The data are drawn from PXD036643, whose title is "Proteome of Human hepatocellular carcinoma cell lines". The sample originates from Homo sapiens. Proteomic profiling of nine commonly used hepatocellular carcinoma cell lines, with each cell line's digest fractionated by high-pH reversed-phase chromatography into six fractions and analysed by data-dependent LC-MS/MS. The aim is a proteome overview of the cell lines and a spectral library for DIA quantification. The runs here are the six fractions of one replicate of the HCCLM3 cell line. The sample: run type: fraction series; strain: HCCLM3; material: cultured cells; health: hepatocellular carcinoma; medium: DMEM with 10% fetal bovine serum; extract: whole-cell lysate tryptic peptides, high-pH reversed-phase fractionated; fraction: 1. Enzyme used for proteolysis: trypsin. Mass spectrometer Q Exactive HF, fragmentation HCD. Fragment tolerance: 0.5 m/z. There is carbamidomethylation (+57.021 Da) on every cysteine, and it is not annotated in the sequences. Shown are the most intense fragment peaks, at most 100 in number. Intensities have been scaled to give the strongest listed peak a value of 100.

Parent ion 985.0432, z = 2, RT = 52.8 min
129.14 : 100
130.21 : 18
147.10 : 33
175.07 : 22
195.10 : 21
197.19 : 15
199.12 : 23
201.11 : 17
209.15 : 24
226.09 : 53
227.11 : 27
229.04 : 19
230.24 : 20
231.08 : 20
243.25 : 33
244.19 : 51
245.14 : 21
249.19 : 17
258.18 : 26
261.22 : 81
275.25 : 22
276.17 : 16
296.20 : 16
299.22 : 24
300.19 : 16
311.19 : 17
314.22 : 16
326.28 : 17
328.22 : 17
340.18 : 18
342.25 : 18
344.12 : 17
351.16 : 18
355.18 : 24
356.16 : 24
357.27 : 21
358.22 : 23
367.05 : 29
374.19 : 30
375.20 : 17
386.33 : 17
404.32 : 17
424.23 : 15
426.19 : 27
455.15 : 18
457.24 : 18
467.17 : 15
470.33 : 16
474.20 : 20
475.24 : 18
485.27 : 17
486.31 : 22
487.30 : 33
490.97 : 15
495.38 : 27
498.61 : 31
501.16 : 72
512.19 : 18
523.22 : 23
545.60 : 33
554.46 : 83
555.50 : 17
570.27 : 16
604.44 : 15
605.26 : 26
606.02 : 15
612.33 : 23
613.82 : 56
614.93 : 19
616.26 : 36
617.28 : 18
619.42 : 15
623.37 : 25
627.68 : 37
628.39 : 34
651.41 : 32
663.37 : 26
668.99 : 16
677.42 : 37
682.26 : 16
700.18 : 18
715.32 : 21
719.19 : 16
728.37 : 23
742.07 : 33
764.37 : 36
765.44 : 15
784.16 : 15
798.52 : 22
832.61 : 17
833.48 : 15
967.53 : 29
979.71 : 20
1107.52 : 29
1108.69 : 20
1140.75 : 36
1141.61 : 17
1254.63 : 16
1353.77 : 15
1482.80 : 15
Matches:
- KTQHGVLSQQFVELINK (prob. 99%)
PTMs: none | Elemental formula: C88H145N25O26 | Monoisotopic mass: 1968.0793 Da | Intensity explained: 32% | Protein: Syntaxin-4 (STX4, Q12846) | Precursor neutral mass: 1968.072 Da
Fragment ions: 147.10 (y1) | 261.22 (y2) | 374.19 (y3) | 487.30 (y4) | 616.26 (y5) | 715.32 (y6) | 230.24 (b2) | 358.22 (b3) | 495.38 (b4) | 651.41 (b6) | 764.37 (b7) | 1107.52 (b10) | 554.46 (b10^2) | 1254.63 (b11) | 1353.77 (b12) | 677.42 (b12^2) | 1482.80 (b13) | 742.07 (b13^2) | 129.14 (y1-H2O) | 340.18 (b3-H2O) | 467.17 (a4) | 623.37 (a6) | 617.28 (y5 13C) | 765.44 (b7 13C) | 1108.69 (b10 13C)